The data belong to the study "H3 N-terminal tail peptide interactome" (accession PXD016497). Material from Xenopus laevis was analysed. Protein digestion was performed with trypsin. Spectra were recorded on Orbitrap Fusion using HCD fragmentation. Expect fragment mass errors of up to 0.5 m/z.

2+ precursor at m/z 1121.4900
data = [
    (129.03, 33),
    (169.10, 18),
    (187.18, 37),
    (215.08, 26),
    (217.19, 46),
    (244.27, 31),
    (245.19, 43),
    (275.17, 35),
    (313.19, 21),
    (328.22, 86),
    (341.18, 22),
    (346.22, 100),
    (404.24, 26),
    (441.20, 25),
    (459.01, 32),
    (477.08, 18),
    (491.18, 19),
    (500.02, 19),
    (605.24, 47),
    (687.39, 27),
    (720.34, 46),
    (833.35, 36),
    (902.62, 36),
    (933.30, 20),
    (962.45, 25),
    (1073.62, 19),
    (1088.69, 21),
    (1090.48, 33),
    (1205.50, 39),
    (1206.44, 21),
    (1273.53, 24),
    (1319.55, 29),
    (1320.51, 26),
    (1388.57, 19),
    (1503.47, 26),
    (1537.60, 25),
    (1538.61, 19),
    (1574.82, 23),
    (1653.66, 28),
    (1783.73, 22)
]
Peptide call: LMTIMDSMNDQELDNTDGAK, 99%
Modifications: none
Cleavages seen: 13 of 19
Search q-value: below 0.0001
Protein: Signal recognition particle 54 kDa protein (XELAEV_18039951mg, A0A974C8R3)
Location: 375-394
Stretches of unproven order: L1-M2, M5-D6, S7-M8, T16-D17, G18-K20
Fragment ions: 275.17 y3+; 491.18 y5+; 605.24 y6+; 720.34 y7+; 833.35 y8+; 962.45 y9+; 1090.48 y10+; 1205.50 y11+; 1319.55 y12+; 1537.60 y14+; 1783.73 y16+; 245.19 b2+; 346.22 b3+; 129.03 y1-H2O+; 328.22 b3-H2O+; 441.20 b4-H2O+; 687.39 b6-H2O+; 217.19 a2+; 1206.44 y11+ 13C; 1320.51 y12+ 13C; 1538.61 y14+ 13C